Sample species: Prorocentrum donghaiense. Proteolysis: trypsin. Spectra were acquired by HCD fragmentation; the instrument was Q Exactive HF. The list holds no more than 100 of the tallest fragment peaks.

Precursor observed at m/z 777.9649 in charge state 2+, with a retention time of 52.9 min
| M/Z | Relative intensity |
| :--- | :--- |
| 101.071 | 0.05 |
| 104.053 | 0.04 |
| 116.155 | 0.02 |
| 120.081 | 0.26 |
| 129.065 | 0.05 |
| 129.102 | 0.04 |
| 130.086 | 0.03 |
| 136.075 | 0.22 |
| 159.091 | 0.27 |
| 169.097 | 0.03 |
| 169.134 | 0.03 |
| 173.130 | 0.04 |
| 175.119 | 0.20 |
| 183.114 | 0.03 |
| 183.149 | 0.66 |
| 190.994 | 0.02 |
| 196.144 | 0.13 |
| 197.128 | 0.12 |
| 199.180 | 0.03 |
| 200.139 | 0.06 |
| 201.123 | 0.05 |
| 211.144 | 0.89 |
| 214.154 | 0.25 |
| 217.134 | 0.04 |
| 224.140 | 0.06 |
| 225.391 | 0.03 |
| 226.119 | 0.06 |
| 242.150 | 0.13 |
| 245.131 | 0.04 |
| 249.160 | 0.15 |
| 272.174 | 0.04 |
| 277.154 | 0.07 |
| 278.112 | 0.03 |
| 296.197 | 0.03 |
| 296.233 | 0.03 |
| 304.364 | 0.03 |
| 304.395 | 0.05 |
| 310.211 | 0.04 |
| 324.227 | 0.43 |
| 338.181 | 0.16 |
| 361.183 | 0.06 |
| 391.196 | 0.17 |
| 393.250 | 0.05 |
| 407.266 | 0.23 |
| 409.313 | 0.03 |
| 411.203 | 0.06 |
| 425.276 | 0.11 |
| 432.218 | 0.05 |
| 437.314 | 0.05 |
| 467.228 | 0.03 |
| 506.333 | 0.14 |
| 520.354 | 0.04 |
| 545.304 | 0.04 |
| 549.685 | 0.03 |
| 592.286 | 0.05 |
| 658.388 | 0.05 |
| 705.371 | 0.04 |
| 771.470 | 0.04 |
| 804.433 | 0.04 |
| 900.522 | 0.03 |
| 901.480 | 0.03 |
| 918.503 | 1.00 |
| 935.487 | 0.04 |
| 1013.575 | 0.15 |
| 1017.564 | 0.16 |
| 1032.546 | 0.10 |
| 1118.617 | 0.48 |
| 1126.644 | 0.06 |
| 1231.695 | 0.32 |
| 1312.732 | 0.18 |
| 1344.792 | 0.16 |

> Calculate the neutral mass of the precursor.
It comes to 1553.915 Da, via (m/z − 1.00728) × 2.

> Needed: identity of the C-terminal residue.
Arginine [R].

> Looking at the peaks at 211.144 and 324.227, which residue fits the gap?
Gap 113.083: leucine or isoleucine (L/I), residue mass 113.084.

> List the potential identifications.
IPIITVPQLIEYR
Certainty: 0.99

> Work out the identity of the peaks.
101.07 = immonium Q | 136.08 = immonium Y | 169.13 = internal VP-CO | 173.13 = internal TV-CO | 175.12 = y1+ | 183.11 = internal TV-H2O | 183.15 = a2+ | 197.13 = internal VP | 201.12 = internal TV | 211.14 = b2+ | 214.15 = internal QL-CO | 226.12 = internal PQ | 242.15 = internal QL | 296.23 = a3+ | 324.23 = b3+ | 338.18 = y2+ | 425.28 = internal PIIT | 437.31 = b4+ | 467.23 = y3+ | 520.35 = b5-H2O+ | 804.43 = y6-NH3+ | 901.48 = y7-NH3+ | 918.50 = y7+ | 1017.56 = y8+ | 1118.62 = y9+ | 1231.70 = y10+ | 1344.79 = y11+

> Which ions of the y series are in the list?
y1, y2, y3, y7, y8, y9, y10 and y11.